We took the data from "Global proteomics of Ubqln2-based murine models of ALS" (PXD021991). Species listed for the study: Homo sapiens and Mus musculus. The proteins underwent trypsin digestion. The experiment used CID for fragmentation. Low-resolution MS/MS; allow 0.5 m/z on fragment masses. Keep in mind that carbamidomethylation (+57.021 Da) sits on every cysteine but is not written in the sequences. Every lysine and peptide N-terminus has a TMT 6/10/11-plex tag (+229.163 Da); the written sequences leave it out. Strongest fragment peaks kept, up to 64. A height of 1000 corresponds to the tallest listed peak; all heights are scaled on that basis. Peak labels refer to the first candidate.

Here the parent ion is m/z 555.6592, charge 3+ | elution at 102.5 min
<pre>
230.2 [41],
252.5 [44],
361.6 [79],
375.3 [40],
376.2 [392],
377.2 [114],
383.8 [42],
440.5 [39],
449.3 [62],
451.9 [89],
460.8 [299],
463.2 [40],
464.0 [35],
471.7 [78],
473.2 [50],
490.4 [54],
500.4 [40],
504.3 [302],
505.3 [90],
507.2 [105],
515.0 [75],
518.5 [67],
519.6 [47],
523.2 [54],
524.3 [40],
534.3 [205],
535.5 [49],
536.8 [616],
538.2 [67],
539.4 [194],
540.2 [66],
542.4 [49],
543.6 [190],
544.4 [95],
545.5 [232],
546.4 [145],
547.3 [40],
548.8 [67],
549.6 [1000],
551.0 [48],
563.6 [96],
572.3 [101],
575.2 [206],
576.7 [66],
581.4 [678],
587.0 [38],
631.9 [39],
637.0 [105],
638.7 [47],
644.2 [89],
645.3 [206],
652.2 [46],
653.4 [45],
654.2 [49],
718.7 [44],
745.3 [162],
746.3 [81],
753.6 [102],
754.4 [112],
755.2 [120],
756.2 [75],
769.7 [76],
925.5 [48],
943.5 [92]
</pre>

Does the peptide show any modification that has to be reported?
None.

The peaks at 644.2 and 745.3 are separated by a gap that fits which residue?
Measured gap 101.1 versus residue mass 101.0: a match to threonine (T).

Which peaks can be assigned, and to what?
549.6 = precursor-H2O^3+; 581.4 = b9^2+; 536.8 = b8-H2O^2+; 376.2 = y1; 504.3 = y2; 460.8 = y6^2+; 575.2 = y3; 645.3 = b10^2+; 745.3 = b5; 377.2 = y1 isotope; 572.3 = b9-H2O^2+; 943.5 = b7; 505.3 = y2 isotope; 451.9 = y6-H2O^2+; 644.2 = b4; 746.3 = b5 isotope; 361.6 = y4^2+

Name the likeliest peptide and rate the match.
ATLETPTFAQK
ID confidence: secure

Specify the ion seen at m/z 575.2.
At m/z 575.2: y3, corresponding to the last 3 residues (AQK), charge 1+.